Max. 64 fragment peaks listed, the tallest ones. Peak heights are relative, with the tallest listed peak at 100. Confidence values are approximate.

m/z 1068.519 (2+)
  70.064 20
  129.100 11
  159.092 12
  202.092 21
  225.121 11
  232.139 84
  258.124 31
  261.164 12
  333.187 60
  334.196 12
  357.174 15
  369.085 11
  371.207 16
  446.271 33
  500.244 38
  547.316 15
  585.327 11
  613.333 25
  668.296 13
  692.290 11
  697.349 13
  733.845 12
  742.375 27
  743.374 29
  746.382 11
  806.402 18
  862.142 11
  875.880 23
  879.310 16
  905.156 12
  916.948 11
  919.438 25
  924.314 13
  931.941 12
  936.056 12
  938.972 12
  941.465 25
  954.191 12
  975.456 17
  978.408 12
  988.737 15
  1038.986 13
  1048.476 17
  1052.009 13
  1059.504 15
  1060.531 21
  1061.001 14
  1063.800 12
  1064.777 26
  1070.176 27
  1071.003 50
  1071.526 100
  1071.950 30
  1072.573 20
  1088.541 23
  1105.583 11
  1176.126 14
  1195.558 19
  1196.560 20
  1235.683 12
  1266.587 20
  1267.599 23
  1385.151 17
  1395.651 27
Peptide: AWIELEQAFENEETITGR, highly likely
PTMs: none
Share of listed intensity explained: 47%
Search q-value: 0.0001
Protein match: 30S ribosomal protein S1 (rpsA, G4SWF8)
Position in protein: 94-111
Order not fixed by the main ion series: A1-W2, N11-E13, G17-R18
Peak annotations: y2 = 232.139; y3 = 333.187; y4 = 446.271; y5 = 547.316; y8 = 919.438; y9 = 1048.476; y10 = 1195.558; y11 = 1266.587; b2 = 258.124; b3 = 371.207; b4 = 500.244; b5 = 613.333; b6 = 742.375; b8 = 941.465; b9 = 1088.541; b9-NH3 = 1071.526; precursor-H2O^2+ = 1059.504; immonium W = 159.092; y10 isotope = 1196.560; y11 isotope = 1267.599

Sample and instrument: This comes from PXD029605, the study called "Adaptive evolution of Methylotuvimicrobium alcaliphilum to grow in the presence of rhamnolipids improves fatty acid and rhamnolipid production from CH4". Organism of origin: Methylotuvimicrobium alcaliphilum 20Z. Sample details: material: cells; medium: Pi medium with methane. The protein sample was treated with trypsin for digestion. Instrument of acquisition: 6550 iFunnel Q-TOF LC/MS.